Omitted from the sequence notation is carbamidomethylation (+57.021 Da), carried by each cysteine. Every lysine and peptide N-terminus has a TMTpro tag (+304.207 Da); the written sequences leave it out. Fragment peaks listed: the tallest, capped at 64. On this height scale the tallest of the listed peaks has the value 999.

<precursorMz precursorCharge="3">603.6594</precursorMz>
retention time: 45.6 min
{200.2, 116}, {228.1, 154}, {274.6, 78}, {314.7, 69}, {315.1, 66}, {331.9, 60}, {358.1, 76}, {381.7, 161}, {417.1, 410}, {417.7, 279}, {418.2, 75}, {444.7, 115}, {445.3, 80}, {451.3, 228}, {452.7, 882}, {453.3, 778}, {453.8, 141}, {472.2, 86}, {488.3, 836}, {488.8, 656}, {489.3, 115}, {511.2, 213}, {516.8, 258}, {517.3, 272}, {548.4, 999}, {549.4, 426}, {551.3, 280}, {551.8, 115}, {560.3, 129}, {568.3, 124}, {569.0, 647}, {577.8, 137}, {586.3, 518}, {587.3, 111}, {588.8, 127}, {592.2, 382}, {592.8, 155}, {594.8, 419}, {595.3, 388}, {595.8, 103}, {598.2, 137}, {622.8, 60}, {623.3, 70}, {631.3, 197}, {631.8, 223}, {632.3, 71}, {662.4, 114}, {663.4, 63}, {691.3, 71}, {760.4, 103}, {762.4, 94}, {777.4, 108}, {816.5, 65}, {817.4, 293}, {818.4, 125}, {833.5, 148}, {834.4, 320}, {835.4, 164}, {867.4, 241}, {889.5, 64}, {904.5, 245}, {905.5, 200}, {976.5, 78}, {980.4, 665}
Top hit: DAAEAAAAGDNPK 99%
Modifications: only the fixed ones | Formula: C64[13C]14H127N17[15N]4O27 | Monoisotopic mass: 1807.9561 Da | Mass error: +0.1 ppm | Intensity explained: 42% | From protein: Integral membrane protein TerC (KY5_1894c, A0A291Q5M8) | Taxon: Streptomyces formicae | Measured neutral mass: 1807.956 Da | Residues whose order the peaks leave open: D1-E4
Identified fragments: y2²⁺ at 274.6; y3²⁺ at 331.9; b6²⁺ at 417.1; y1 at 451.3; b7²⁺ at 452.7; b8²⁺ at 488.3; b9²⁺ at 516.8; y2 at 548.4; y2 isotope at 549.4; b11²⁺ at 631.3; y3 at 662.4; b4 at 691.3; y4-NH3 at 760.4; b5 at 762.4; y4 at 777.4; y5-H2O at 816.5; y5-NH3 at 817.4; y5-NH3 isotope at 818.4; b6 at 833.5; y5 at 834.4; y5 isotope at 835.4; b7 at 904.5; y7 at 976.5

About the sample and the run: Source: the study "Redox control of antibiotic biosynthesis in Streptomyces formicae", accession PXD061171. Species of origin: Streptomyces formicae. Experimental condition: material: whole-cell biomass; medium: SFM agar; time: 5 days growth. Protease: trypsin. Setup: Orbitrap Eclipse, CID. Fragments were measured at unit resolution, so match them within 0.5 m/z.